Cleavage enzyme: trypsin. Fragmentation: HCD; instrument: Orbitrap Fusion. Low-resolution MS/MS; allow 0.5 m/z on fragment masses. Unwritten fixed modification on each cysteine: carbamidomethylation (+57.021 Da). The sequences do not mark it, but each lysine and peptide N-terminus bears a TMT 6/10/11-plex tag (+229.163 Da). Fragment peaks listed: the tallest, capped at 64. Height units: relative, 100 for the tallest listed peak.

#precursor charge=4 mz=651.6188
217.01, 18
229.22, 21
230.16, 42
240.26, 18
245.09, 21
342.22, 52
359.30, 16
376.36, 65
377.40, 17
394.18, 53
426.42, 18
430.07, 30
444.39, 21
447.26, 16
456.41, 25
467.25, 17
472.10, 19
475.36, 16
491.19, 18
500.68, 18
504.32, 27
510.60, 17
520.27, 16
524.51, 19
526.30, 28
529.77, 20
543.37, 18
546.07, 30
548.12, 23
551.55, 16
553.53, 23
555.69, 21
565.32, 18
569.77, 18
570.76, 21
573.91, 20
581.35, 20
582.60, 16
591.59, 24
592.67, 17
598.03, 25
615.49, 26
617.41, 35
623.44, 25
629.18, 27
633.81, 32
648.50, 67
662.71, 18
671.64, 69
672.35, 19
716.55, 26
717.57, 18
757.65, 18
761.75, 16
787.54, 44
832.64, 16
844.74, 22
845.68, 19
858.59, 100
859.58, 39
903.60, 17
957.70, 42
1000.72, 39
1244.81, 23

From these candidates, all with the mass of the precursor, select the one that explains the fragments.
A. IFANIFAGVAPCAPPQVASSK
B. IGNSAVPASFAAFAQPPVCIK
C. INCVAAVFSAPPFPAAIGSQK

Candidate C. How many b and y ions does each candidate match? 1 for A, 7 for B and 17 for C.

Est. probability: 0.99
Peak identities:
y1: 376.36
y2: 504.32
y3: 591.59
y4: 648.50
y6: 832.64
y7: 903.60
y8: 1000.72
y10: 1244.81
y11++: 671.64
b3: 617.41
b4: 716.55
b5: 787.54
b6: 858.59
b6++: 430.07
b7: 957.70
y1-NH3: 359.30
y1 13C: 377.40
b6 13C: 859.58